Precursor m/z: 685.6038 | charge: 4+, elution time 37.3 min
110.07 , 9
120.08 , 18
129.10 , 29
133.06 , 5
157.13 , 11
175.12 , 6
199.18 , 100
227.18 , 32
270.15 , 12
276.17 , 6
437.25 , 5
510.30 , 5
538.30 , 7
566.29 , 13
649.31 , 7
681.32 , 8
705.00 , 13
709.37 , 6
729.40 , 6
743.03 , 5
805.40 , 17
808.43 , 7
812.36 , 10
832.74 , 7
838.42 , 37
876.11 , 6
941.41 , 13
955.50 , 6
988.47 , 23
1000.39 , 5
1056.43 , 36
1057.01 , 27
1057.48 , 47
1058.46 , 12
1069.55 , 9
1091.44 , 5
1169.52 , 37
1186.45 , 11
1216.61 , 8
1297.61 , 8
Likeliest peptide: LIVSTIHGNVFNFKIDEMDEYVR
Probability correct: 99%
Precursor mass error: +4.5 ppm | Matched intensity: 68% | Cleavages seen: 14 of 22 | Protein: Conserved archaeal protein (MMP0083, Q6M135) | Residues: 261-283 | Neutral mass: 2738.386 Da | Stretches of unproven order: S4-I6, G8-F13, Y21-V22
Assignments:
- imm(H), 110.07
- imm(F), 120.08
- y_1, 175.12
- a_2, 199.18
- b_2, 227.18
- internal-FK, 276.17
- y_3, 437.25
- y_4, 566.29
- y_10^2, 649.31
- y_5, 681.32
- y_17^3, 705.00
- y_20^3, 805.40
- y_6, 812.36
- y_21^3, 838.42
- y_22^3, 876.11
- y_7, 941.41
- y_16^2, 988.47
- y_8, 1056.43
- y_17^2, 1057.01
- y_9, 1169.52
- y_10, 1297.61

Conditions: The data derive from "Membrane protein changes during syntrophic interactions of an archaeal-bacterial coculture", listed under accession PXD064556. The study's record names Nitratidesulfovibrio vulgaris str. Hildenborough and Methanococcus maripaludis S2. The sample: treatment: monoculture; material: whole cells; medium: CCMA medium, anaerobic, 37 °C; time: stationary phase. Proteolytic enzyme: trypsin. The mass spectrometer used was Orbitrap Exploris 480, with HCD as the fragmentation method.